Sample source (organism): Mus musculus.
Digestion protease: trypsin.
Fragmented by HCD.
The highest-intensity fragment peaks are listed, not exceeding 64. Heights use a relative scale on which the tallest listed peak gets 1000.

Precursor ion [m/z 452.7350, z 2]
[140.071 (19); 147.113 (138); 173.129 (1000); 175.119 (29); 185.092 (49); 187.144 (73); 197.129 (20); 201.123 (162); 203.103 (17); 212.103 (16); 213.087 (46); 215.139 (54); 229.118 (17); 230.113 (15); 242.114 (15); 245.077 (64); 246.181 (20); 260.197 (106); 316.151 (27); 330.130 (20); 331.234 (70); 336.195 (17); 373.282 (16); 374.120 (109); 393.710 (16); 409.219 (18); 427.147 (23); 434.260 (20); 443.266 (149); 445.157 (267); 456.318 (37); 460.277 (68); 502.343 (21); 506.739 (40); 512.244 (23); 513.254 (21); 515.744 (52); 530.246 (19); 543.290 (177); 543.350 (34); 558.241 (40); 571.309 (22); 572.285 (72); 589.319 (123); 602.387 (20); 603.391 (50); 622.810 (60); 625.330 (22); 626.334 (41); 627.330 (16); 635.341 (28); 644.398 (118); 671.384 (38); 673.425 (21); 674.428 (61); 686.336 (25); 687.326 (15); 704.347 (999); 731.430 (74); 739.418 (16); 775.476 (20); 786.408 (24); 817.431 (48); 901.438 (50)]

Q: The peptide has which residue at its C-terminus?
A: Lysine [K].

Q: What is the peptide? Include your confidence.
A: SLDEEAIK (99%)

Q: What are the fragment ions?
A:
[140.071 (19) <none>; 147.113 (138) <y1>; 173.129 (1000) <a2>; 175.119 (29) <none>; 185.092 (49) <none>; 187.144 (73) <none>; 197.129 (20) <none>; 201.123 (162) <b2>; 203.103 (17) <none>; 212.103 (16) <none>; 213.087 (46) <none>; 215.139 (54) <none>; 229.118 (17) <internal LD>; 230.113 (15) <none>; 242.114 (15) <none>; 245.077 (64) <internal DE>; 246.181 (20) <none>; 260.197 (106) <y2>; 316.151 (27) <b3>; 330.130 (20) <internal EEA>; 331.234 (70) <y3>; 336.195 (17) <none>; 373.282 (16) <none>; 374.120 (109) <internal DEE>; 393.710 (16) <none>; 409.219 (18) <y7 2+>; 427.147 (23) <none>; 434.260 (20) <none>; 443.266 (149) <none>; 445.157 (267) <internal DEEA>; 456.318 (37) <none>; 460.277 (68) <y4>; 502.343 (21) <none>; 506.739 (40) <none>; 512.244 (23) <none>; 513.254 (21) <none>; 515.744 (52) <none>; 530.246 (19) <none>; 543.290 (177) <none>; 543.350 (34) <none>; 558.241 (40) <none>; 571.309 (22) <y5-H2O>; 572.285 (72) <none>; 589.319 (123) <y5>; 602.387 (20) <none>; 603.391 (50) <none>; 622.810 (60) <none>; 625.330 (22) <none>; 626.334 (41) <none>; 627.330 (16) <none>; 635.341 (28) <none>; 644.398 (118) <none>; 671.384 (38) <none>; 673.425 (21) <none>; 674.428 (61) <none>; 686.336 (25) <y6-H2O>; 687.326 (15) <y6-NH3>; 704.347 (999) <y6>; 731.430 (74) <none>; 739.418 (16) <none>; 775.476 (20) <none>; 786.408 (24) <none>; 817.431 (48) <y7>; 901.438 (50) <none>]